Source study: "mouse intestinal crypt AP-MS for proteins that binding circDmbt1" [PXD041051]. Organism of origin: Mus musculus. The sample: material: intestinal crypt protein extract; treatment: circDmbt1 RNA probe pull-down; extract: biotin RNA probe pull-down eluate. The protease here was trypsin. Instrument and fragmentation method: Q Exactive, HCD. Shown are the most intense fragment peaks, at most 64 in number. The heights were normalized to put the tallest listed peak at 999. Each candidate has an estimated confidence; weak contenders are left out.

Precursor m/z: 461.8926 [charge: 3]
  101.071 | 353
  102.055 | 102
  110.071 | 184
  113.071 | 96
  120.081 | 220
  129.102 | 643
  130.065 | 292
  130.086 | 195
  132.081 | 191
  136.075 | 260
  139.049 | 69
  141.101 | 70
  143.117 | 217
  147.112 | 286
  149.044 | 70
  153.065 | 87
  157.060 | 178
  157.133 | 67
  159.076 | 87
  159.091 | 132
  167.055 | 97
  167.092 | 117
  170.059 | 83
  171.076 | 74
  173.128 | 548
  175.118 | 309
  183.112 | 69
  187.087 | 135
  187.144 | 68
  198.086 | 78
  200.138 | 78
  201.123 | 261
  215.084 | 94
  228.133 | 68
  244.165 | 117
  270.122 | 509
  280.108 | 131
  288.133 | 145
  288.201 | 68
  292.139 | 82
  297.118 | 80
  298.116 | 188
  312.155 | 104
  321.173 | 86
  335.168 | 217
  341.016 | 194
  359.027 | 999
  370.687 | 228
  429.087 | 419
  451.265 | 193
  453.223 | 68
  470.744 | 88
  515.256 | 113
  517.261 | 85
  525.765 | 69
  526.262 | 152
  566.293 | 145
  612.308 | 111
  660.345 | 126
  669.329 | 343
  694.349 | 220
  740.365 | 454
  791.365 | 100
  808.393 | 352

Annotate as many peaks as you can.
147.11,y1
321.17,y3
515.26,y4
612.31,y5
669.33,y6
335.17,y6 2+
740.37,y7
370.69,y7 2+
470.74,y9 2+
129.10,y1-H2O
130.09,y1-NH3
525.77,y10-H2O 2+
526.26,y10-NH3 2+
298.12,b2-H2O
102.06,a1
288.13,a2
101.07,Imm-Q
110.07,Imm-H
159.09,Imm-W

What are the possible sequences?
EWQSLAGPH(+57.02)SSK
Estimated probability: 0.90

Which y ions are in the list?
y1, y3, y4, y5, y6, y7 and y9.

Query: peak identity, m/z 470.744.
Peak at m/z 470.744, assigned y9 2+: the last 9 residues (SLAGPHSSK), charge 2+.

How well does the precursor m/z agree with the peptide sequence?
Expected m/z 461.8932; deviation -1.4 ppm.